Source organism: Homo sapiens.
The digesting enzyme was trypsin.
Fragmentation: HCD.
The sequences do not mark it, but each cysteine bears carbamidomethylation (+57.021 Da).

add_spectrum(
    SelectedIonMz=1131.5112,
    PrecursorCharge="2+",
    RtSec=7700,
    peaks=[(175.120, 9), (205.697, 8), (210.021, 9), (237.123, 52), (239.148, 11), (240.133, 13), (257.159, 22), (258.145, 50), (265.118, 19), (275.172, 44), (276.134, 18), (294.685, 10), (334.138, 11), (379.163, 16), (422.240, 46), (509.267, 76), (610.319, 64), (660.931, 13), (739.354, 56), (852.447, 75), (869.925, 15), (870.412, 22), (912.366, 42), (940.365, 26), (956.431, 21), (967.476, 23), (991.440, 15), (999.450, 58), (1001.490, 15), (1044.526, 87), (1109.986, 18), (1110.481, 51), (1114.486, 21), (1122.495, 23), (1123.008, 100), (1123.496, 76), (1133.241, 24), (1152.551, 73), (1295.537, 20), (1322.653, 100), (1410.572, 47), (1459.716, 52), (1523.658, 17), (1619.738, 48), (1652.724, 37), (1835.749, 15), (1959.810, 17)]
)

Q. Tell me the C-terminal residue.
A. K (lysine).

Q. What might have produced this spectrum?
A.
#1 TYSYQCHGLGQDLETSFQK (99%)

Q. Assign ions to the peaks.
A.
237.123 a2
257.159 y2-H2O
258.145 y2-NH3
265.118 b2
275.172 y2
276.134 int. FQ
334.138 b3-H2O
379.163 int. SYQ
422.240 y3
509.267 y4
610.319 y5
739.354 y6
852.447 y7
912.366 b16-NH3++
940.365 b7
967.476 y8
999.450 y17++
1110.481 b9
1122.495 precursor-H2O++
1123.008 precursor-NH3++
1152.551 y10
1295.537 b11
1322.653 y12
1410.572 b12
1459.716 y13
1523.658 b13
1619.738 y14
1652.724 b14

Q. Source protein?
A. Protein SLFN14 (SLFN14, P0C7P3), residues 68 to 86.

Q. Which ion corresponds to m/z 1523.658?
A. m/z 1523.658: b13, the first 13 residues (TYSYQCHGLGQDL), charge 1+.